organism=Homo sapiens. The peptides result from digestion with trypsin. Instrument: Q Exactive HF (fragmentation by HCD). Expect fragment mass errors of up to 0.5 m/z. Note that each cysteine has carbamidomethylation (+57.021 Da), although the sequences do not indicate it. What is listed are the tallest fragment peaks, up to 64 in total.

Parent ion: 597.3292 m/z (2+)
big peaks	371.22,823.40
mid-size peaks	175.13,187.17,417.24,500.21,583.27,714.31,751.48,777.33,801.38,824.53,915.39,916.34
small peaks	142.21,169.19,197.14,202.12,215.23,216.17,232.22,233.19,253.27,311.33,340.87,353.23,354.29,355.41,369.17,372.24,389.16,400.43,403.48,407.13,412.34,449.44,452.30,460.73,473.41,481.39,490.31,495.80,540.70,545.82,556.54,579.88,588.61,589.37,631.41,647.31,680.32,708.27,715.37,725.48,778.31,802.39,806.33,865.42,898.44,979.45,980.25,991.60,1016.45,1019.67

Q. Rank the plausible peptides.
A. FLRPGHDPVR
Match confidence: 99%

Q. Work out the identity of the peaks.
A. 175.13 (y1 +R) | 371.22 (y3 +PV) | 680.32 (y6 +GHD) | 777.33 (y7 +P) | 417.24 (b3 +FLR) | 708.27 (b6 +PGH) | 823.40 (b7 +D) | 1019.67 (b9 +PV) | 353.23 (y3-H2O) | 354.29 (y3-NH3) | 915.39 (y8-H2O) | 806.33 (b7-NH3) | 588.61 (parent-H2O 2+) | 372.24 (y3 iso1) | 778.31 (y7 iso1) | 824.53 (b7 iso1) | 916.34 (y8-H2O iso1)